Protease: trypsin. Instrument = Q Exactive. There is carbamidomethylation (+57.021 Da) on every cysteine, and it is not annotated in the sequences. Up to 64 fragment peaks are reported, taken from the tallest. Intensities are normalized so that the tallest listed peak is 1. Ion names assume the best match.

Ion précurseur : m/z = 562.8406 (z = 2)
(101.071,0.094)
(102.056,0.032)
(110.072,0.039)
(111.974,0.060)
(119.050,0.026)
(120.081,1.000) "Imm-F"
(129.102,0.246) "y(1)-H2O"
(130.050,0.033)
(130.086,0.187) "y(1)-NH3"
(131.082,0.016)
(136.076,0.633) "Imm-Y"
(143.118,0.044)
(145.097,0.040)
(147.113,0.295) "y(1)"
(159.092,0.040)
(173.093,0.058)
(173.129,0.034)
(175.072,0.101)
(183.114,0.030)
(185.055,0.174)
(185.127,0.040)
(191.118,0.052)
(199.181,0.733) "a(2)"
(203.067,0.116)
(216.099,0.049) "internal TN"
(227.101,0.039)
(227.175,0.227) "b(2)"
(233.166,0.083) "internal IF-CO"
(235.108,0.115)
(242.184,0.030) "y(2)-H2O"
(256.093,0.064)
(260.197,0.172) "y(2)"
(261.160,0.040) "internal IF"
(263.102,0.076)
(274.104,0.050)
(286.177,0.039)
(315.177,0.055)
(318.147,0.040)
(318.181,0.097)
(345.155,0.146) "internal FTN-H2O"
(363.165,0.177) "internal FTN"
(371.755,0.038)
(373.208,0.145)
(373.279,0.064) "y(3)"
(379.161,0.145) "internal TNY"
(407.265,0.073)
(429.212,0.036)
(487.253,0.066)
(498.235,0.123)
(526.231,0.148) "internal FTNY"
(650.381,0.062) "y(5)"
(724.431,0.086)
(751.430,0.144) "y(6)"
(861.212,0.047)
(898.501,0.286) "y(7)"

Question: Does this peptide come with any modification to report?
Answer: No, none to report.

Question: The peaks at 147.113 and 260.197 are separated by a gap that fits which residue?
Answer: Observed difference: 113.084. Matching residue: leucine or isoleucine (L/I). Residue mass: 113.084.

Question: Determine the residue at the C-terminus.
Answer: Lysine, written K.

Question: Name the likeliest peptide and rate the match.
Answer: {"IIFTNYLLK": "99%"}

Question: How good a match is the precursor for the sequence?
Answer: Expected m/z 562.8393; deviation +2.2 ppm.

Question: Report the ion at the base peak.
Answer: The peak at m/z 120.081 is the ion Imm-F, which here means the immonium ion of phenylalanine.